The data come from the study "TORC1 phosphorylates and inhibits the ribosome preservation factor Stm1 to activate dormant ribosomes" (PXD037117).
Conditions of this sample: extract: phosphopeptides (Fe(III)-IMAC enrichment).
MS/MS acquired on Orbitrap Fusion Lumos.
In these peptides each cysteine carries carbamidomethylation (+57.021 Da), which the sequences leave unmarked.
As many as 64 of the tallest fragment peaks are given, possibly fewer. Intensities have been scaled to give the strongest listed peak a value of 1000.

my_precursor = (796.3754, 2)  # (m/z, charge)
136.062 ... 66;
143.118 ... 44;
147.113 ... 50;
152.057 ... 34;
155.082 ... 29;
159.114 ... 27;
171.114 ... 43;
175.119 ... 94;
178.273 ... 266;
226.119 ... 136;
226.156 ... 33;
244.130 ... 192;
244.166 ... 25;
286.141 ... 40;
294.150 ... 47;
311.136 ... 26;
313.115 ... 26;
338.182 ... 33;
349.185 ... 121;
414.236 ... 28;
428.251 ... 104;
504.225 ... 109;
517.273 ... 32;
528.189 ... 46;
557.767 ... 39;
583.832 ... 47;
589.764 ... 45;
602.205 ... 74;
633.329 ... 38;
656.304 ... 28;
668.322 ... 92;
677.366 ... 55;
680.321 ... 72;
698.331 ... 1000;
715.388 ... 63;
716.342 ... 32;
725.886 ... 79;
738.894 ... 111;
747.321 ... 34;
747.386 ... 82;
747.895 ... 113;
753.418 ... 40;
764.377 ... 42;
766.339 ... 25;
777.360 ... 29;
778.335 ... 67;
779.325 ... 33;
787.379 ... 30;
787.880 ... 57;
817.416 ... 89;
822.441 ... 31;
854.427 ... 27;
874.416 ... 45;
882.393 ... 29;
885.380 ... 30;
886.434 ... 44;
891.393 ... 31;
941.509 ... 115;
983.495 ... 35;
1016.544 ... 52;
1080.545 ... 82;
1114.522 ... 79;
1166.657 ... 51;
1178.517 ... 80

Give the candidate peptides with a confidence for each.
AVDKPPS(ph)PSPIEM(ox)K (good, 95%)

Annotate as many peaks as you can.
a2 (143.12), y1 (147.11), b2 (171.11), b3 (286.14), y2 (294.15), b4 (414.24), y10-CH4SO++ (557.77), y10++ (589.76), y5 (633.33), b7-H3PO4 (677.37), prec-H3PO4++ (747.39), prec-H3PO4++ isotope (747.90), y7-CH4SO (753.42), prec-CH4SO++ (764.38), prec-H2O++ (787.38), y7 (817.42), y8-H3PO4 (886.43), y9-H3PO4 (983.50), y10-H3PO4 (1080.55), y10-CH4SO (1114.52), y10 (1178.52)

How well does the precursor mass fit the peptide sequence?
Compared with the calculated m/z (796.3755), the error amounts to -0.1 ppm.

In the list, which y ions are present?
y1, y2, y5, y7 and y10.

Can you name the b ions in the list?
b2, b3 and b4.

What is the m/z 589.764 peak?
The peak at m/z 589.764 comes from y10++, that is, the last 10 residues (PPSPSPIEMK), charge 2+.